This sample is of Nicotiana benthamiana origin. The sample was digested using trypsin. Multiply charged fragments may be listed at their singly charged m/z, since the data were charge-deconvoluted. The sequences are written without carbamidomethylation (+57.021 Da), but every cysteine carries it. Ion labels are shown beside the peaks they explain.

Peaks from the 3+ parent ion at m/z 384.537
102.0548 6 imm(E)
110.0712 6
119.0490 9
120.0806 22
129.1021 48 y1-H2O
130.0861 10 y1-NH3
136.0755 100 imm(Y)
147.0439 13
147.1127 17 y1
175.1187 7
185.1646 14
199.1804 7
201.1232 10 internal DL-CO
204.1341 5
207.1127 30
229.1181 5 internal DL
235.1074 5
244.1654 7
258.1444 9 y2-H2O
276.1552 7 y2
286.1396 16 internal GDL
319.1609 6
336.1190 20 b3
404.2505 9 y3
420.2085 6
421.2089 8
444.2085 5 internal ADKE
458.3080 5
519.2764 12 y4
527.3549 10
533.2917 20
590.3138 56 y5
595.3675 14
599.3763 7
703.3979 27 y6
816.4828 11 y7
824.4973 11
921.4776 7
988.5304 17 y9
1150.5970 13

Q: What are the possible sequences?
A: YGDLIADKEK
Match confidence: 99%
Other contenders: none

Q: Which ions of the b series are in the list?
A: b3.

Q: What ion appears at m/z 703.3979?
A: You are looking at y6 at m/z 703.3979, which corresponds to the last 6 residues (IADKEK), charge 1+.

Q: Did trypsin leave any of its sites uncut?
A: Yes, 1: after K8.

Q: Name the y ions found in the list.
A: y1, y2, y3, y4, y5, y6, y7 and y9.